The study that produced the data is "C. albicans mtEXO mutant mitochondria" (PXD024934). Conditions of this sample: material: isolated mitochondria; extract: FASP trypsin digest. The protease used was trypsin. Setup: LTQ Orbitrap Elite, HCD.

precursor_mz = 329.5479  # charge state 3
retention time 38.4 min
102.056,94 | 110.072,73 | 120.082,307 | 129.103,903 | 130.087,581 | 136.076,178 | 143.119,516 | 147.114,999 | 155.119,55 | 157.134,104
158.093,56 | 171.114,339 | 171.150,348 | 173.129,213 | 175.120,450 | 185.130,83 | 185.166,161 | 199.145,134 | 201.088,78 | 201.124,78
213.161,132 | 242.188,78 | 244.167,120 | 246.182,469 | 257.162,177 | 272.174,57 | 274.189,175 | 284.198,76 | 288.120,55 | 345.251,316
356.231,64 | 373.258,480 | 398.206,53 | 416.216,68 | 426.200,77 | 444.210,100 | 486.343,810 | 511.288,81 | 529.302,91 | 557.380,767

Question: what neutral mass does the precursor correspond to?
It comes to 985.622 Da, via (m/z − 1.00728) × 3.

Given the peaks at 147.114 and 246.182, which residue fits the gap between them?
Peak-to-peak difference 99.068; matches valine (V), residue mass 99.068.

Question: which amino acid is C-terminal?
Lysine (K).

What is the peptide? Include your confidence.
LKAESIVVK
Assignment confidence: 99%
Other contenders: none close

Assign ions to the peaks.
imm(E) at 102.056; y1-H2O at 129.103; y1-NH3 at 130.087; y1 at 147.114; y3^2 at 173.129; b2 at 242.188; y2 at 246.182; int. AES at 288.120; y3 at 345.251; int. KAES at 416.216; b5-H2O at 511.288; b5 at 529.302

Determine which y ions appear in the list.
y1, y2 and y3.

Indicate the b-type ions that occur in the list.
b2 and b5.